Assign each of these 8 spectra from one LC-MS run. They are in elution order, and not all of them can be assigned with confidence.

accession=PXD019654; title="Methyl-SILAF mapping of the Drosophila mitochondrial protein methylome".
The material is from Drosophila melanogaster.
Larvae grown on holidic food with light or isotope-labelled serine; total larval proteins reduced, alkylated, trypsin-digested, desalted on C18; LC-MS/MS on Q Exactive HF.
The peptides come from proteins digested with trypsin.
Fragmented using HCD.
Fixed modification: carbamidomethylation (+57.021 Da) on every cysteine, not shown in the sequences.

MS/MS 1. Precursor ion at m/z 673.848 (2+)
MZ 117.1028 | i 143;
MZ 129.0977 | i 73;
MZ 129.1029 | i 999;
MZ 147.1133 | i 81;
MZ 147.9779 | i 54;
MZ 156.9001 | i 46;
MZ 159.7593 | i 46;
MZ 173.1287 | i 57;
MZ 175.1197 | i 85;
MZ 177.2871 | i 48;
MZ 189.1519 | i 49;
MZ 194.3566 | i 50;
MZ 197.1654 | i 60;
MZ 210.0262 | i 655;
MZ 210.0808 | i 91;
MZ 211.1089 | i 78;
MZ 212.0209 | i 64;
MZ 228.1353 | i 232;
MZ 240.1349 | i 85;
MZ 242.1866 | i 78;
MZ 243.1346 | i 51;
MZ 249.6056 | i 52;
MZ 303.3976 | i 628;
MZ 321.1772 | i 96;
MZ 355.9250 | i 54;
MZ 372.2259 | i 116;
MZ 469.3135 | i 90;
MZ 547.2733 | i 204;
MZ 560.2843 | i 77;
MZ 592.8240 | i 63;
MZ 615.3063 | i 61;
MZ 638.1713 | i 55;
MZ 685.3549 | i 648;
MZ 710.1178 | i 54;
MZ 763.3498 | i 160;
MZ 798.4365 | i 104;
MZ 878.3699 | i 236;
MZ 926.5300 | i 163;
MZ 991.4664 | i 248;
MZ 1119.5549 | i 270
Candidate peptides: no peptide assigned
Measured neutral mass: 1345.681 Da

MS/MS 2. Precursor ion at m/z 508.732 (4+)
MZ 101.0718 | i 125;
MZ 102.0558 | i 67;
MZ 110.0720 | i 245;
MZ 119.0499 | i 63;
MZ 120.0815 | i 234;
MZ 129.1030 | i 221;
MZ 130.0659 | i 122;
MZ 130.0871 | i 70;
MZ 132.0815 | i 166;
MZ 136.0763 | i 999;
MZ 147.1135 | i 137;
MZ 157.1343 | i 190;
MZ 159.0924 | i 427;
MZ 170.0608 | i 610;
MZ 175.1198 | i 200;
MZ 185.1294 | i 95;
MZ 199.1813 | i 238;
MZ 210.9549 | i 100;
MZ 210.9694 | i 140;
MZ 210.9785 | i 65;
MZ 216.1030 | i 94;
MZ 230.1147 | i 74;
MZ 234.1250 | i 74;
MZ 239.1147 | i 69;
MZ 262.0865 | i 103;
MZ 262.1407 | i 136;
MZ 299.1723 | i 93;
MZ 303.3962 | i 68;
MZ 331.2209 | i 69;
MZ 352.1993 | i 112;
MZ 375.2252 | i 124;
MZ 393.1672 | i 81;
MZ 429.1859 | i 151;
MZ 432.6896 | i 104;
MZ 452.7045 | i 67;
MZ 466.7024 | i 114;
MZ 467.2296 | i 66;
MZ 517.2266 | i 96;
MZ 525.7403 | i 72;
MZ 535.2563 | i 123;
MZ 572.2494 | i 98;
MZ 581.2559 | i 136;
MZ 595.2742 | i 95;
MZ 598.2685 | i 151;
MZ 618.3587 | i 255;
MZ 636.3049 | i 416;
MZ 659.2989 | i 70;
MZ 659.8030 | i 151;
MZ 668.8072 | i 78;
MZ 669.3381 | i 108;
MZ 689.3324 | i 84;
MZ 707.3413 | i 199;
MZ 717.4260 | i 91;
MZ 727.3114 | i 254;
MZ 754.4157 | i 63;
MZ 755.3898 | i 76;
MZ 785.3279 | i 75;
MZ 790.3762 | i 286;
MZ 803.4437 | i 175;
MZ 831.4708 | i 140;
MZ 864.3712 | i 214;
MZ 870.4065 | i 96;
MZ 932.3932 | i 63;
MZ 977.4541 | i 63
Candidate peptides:
  KTCHEEFTQYATCLDK as its M+1 isotope | 0.99
Monoisotopic mass: 2029.8874 Da | Measured neutral mass: 2030.899 Da (M+1 peak) | Order not fixed by the main ion series: K1-E6
Peak assignments: 101.0718 is Imm-Q | 102.0558 is Imm-E | 110.0720 is Imm-H | 120.0815 is Imm-F | 129.1030 is y1-H2O | 130.0871 is y1-NH3 | 136.0763 is Imm-Y | 147.1135 is y1 | 262.1407 is y2 | 375.2252 is y3 | 393.1672 is b6^2 | 466.7024 is b7^2 | 517.2266 is b8^2 | 535.2563 is y4 | 572.2494 is b9-H2O^2 | 581.2559 is b9^2 | 636.3049 is y5 | 689.3324 is y6-H2O | 707.3413 is y6 | 785.3279 is b6 | 870.4065 is y7 | 932.3932 is b7

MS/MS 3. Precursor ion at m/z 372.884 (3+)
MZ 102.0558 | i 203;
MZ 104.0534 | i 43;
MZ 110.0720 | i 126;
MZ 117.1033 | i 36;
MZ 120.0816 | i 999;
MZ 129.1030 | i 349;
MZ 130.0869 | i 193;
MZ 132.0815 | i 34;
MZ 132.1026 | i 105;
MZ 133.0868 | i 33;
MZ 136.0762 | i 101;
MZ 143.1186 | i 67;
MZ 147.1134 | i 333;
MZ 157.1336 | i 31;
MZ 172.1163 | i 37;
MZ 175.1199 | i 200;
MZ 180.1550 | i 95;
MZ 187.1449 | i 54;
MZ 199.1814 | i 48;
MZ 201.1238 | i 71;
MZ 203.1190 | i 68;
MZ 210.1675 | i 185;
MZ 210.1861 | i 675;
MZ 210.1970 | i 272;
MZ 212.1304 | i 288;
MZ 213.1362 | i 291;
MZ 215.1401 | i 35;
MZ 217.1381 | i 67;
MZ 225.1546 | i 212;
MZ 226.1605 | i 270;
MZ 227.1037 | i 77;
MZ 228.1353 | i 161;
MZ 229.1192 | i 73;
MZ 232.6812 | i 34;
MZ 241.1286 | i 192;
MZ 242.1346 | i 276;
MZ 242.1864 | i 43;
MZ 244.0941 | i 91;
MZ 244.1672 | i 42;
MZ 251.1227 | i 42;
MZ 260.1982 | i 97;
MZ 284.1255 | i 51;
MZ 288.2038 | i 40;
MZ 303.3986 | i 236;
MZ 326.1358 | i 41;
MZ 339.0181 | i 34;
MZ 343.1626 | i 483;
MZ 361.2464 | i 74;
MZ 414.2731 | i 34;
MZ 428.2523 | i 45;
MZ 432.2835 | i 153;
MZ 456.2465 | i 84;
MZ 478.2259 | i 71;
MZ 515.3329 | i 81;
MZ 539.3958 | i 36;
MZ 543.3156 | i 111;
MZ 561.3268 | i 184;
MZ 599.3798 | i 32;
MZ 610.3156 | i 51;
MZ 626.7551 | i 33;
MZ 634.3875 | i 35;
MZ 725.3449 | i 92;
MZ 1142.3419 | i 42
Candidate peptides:
  VQDLVEATLK as its M+1 isotope | 0.99
Monoisotopic mass: 1114.6234 Da | Measured neutral mass: 1115.630 Da (M+1 peak) | Order not fixed by the main ion series: V1-Q2
Peak assignments: 102.0558 is Imm-E | 129.1030 is y1-H2O | 130.0869 is y1-NH3 | 147.1134 is y1 | 228.1353 is b2 | 242.1864 is y2-H2O | 260.1982 is y2 | 326.1358 is b3-NH3 | 343.1626 is b3 | 361.2464 is y3 | 414.2731 is y4-H2O | 428.2523 is a4 | 432.2835 is y4 | 456.2465 is b4 | 543.3156 is y5-H2O | 561.3268 is y5

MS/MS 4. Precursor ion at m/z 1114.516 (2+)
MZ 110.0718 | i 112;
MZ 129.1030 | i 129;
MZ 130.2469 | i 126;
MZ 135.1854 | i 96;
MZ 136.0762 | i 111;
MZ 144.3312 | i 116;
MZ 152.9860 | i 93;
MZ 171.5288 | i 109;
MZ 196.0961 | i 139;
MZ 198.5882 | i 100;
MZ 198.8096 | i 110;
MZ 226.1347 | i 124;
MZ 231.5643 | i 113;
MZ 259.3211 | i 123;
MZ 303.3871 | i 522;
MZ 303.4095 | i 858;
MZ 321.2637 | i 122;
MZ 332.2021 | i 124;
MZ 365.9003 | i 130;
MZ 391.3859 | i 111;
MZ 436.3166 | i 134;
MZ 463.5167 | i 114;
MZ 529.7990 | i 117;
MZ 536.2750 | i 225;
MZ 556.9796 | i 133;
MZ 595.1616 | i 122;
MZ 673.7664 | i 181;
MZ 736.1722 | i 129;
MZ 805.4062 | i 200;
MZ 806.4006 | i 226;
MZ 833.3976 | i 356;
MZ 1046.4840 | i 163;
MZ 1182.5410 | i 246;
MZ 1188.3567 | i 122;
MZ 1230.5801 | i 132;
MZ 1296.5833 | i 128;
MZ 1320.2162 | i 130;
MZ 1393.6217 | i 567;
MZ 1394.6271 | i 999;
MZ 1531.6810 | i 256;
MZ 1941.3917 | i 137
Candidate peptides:
  LYNSAFHPDTGELQNFCGR as its M+2 isotope | 0.60
Measured neutral mass: 2227.017 Da (M+2 peak)
Peak assignments: 110.0718 is Imm-H | 136.0762 is Imm-Y | 833.3976 is b7 | 1296.5833 is y11 | 1393.6217 is y12 | 1394.6271 is y12 13C

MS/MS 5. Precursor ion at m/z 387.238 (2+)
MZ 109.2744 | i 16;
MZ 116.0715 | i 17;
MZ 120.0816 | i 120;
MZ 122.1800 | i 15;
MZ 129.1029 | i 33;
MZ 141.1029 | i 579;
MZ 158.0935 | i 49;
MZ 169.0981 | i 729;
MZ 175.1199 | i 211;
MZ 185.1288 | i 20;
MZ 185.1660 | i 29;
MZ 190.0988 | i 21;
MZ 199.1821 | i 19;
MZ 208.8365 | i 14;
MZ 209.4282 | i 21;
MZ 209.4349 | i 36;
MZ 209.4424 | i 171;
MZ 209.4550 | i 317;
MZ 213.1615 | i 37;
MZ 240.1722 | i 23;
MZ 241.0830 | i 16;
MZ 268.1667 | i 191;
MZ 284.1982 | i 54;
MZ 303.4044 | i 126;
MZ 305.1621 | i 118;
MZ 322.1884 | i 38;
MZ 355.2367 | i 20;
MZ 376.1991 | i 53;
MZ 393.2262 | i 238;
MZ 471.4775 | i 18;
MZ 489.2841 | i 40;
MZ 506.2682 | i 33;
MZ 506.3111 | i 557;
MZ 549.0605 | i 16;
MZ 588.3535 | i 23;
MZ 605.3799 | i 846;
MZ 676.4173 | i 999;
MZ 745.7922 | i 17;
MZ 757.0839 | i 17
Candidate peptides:
  PAVLAFR | 0.99
Monoisotopic mass: 772.4596 Da | Measured neutral mass: 772.461 Da | Order not fixed by the main ion series: none
Peak assignments: 120.0816 is Imm-F | 141.1029 is a2 | 158.0935 is y1-NH3 | 169.0981 is b2 | 175.1199 is y1 | 185.1288 is int(LA) | 185.1660 is int(VL-CO) | 213.1615 is int(VL) | 240.1722 is a3 | 268.1667 is b3 | 284.1982 is int(AVL) | 305.1621 is y2-NH3 | 322.1884 is y2 | 355.2367 is int(AVLA) | 376.1991 is y3-NH3 | 393.2262 is y3 | 489.2841 is y4-NH3 | 506.3111 is y4 | 588.3535 is y5-NH3 | 605.3799 is y5 | 676.4173 is y6

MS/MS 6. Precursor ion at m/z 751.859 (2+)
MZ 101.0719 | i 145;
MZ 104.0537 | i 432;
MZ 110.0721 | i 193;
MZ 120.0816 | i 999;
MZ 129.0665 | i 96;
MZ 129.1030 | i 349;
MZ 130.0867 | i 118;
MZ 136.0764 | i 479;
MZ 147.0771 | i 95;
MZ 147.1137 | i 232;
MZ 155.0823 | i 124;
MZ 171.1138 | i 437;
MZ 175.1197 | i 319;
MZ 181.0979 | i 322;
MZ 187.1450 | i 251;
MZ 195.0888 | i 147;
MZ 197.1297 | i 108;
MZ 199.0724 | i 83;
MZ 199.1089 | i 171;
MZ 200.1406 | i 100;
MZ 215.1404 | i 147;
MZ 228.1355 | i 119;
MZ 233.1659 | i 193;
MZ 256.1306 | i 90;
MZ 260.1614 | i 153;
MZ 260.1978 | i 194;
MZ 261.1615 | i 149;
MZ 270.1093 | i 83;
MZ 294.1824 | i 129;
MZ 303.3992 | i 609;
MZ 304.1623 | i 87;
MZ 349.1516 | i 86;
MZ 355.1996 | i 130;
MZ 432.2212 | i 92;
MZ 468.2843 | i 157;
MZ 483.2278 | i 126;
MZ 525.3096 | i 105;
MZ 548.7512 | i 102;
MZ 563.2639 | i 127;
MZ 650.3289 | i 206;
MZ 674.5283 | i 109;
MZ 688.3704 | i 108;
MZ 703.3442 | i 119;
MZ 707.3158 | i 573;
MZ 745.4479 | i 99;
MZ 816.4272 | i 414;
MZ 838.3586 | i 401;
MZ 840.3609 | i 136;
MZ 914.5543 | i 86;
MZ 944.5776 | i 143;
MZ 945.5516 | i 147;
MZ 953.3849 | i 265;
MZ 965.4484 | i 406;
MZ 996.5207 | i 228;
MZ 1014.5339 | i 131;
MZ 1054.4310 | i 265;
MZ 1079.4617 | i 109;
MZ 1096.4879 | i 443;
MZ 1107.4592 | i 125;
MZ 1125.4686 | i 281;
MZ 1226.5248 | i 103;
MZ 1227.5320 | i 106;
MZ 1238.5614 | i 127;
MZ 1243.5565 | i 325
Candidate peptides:
  GHLDNISNNMFIGA | 0.85
Monoisotopic mass: 1501.6984 Da | Measured neutral mass: 1501.703 Da | Order not fixed by the main ion series: G1-H2, L3-I6, S7-N9, G13-A14
Peak assignments: 104.0537 is Imm-M | 110.0721 is Imm-H | 120.0816 is Imm-F | 129.0665 is y2-H2O | 147.0771 is y2 | 195.0888 is b2 | 260.1614 is y3 | 483.2278 is b9^2 | 548.7512 is b10^2 | 650.3289 is b6 | 965.4484 is b9 | 1079.4617 is b10-NH3 | 1096.4879 is b10 | 1226.5248 is b11-NH3 | 1227.5320 is b11-NH3 13C | 1243.5565 is b11

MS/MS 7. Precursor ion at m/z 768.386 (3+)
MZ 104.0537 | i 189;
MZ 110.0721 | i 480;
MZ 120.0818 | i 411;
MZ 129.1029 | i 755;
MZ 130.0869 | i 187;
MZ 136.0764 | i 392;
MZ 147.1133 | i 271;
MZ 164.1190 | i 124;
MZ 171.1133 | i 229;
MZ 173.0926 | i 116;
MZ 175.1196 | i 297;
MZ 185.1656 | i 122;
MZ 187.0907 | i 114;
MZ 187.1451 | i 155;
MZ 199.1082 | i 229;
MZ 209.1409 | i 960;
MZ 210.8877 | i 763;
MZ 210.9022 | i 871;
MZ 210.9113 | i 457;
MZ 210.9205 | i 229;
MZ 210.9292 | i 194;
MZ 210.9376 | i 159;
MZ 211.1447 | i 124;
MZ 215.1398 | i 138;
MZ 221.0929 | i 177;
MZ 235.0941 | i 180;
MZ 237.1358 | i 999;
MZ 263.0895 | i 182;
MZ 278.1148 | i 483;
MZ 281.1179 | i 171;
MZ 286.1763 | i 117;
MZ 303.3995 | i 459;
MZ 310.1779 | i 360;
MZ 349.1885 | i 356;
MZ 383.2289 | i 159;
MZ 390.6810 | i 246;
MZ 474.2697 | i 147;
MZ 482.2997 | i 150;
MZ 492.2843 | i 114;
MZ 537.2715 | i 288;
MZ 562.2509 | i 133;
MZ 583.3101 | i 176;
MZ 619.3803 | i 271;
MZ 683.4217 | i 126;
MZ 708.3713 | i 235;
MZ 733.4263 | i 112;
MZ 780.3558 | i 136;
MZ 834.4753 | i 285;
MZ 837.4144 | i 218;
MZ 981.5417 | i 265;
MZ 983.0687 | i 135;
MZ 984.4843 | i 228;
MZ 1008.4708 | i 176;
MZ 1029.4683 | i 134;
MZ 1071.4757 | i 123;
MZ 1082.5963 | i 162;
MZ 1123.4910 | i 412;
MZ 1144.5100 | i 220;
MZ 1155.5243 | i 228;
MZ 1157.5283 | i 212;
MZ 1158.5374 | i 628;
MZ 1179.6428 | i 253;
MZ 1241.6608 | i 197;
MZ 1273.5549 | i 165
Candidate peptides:
  RWGHNELDDPTFTNPLVYK as its M+1 isotope | 0.99
Monoisotopic mass: 2301.1178 Da | Measured neutral mass: 2302.136 Da (M+1 peak) | Order not fixed by the main ion series: R1-H4, N5-E6, L7-D8, P15-V17
Peak assignments: 110.0721 is Imm-H | 120.0818 is Imm-F | 129.1029 is y1-H2O | 130.0869 is y1-NH3 | 136.0764 is Imm-Y | 147.1133 is y1 | 310.1779 is y2 | 390.6810 is b6^2 | 537.2715 is b4 | 562.2509 is b9^2 | 619.3803 is y5 | 733.4263 is y6 | 780.3558 is b6 | 834.4753 is y7 | 981.5417 is y8 | 1008.4708 is b8 | 1082.5963 is y9 | 1123.4910 is b9 | 1179.6428 is y10

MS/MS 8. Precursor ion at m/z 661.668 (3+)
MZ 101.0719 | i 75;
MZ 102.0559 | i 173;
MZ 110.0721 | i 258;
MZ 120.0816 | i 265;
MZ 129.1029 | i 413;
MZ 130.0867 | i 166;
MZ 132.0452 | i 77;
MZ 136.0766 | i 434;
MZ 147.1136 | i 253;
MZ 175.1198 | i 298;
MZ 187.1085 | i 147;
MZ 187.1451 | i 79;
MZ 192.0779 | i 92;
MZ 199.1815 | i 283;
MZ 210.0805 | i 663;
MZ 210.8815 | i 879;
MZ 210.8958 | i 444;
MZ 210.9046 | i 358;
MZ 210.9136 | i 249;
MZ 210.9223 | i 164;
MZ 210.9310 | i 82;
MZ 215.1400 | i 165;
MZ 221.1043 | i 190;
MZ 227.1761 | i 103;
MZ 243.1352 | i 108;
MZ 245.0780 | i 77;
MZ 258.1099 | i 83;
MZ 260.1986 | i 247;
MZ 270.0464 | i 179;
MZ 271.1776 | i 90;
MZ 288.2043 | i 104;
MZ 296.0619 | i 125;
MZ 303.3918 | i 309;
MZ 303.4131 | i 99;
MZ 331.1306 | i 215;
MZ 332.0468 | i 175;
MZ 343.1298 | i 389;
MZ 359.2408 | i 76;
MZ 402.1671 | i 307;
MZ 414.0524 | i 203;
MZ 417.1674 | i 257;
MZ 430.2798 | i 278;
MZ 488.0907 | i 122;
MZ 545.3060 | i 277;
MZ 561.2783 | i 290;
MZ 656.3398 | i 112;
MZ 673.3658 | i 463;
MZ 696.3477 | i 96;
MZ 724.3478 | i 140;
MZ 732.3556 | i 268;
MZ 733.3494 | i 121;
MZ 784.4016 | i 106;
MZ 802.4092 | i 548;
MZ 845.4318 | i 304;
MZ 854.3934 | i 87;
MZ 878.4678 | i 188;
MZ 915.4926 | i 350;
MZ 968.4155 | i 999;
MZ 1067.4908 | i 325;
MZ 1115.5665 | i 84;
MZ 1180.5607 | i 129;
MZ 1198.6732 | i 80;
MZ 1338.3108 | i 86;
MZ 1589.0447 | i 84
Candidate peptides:
  REFQYEDVLEQDAALR as its M+1 isotope | 0.90
Monoisotopic mass: 1980.9541 Da | Measured neutral mass: 1981.982 Da (M+1 peak) | Order not fixed by the main ion series: R1-Q4, E6-D7
Peak assignments: 101.0719 is Imm-Q | 102.0559 is Imm-E | 120.0816 is Imm-F | 136.0766 is Imm-Y | 175.1198 is y1 | 258.1099 is int(DAA) | 271.1776 is y2-NH3 | 288.2043 is y2 | 359.2408 is y3 | 430.2798 is y4 | 545.3060 is y5 | 561.2783 is b4 | 656.3398 is y6-NH3 | 673.3658 is y6 | 696.3477 is a5 | 724.3478 is b5 | 784.4016 is y7-H2O | 802.4092 is y7 | 915.4926 is y8 | 968.4155 is b7 | 1067.4908 is b8 | 1180.5607 is b9